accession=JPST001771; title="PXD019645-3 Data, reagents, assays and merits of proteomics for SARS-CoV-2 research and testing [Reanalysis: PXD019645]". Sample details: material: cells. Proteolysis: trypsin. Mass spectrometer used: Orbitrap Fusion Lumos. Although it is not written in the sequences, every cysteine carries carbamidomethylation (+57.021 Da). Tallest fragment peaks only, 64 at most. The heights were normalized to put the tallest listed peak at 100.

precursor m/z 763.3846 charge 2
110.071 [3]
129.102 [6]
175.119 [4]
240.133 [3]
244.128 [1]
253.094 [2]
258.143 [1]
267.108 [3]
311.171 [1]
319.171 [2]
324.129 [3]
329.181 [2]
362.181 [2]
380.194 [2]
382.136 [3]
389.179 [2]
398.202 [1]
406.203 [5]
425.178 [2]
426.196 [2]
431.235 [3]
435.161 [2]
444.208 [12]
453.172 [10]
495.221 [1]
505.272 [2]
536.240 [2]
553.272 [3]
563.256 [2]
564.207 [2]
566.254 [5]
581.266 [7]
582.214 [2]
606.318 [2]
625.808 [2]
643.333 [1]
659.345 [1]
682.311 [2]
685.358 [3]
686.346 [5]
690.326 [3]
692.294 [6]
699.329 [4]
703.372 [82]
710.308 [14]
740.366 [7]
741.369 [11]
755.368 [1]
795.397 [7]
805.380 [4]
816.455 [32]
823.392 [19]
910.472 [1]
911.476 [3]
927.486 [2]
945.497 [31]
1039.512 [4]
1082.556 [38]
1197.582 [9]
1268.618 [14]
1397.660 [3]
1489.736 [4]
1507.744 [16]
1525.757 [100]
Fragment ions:
175.119 → y1
319.171 → y3
406.203 → y4
505.272 → y5
606.318 → y6
703.372 → y7
816.455 → y8
945.497 → y9
1082.556 → y10
1197.582 → y11
1268.618 → y12
1397.660 → y13
699.329 → y13^2
258.143 → b2
329.181 → b3
444.208 → b4
581.266 → b5
710.308 → b6
823.392 → b7
389.179 → y4-NH3
685.358 → y7-H2O
686.346 → y7-NH3
927.486 → y9-H2O
625.808 → y12-H2O^2
690.326 → y13-H2O^2
240.133 → b2-H2O
311.171 → b3-H2O
426.196 → b4-H2O
563.256 → b5-H2O
692.294 → b6-H2O
805.380 → b7-H2O
553.272 → a5
682.311 → a6
795.397 → a7
1525.757 → precursor
244.128 → internal VSG
253.094 → internal DH
267.108 → internal HE
324.129 → internal ADH
362.181 → internal HEI-H2O
380.194 → internal HEI
382.136 → internal DHE
453.172 → internal EADH
495.221 → internal DHEI
110.071 → immonium H
Best hit: KEADHEIPTVSGSR (confidence 99%)
Precursor error: +0.9 ppm
Explained intensity: 86%
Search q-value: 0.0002
Observed mass: 1524.755 Da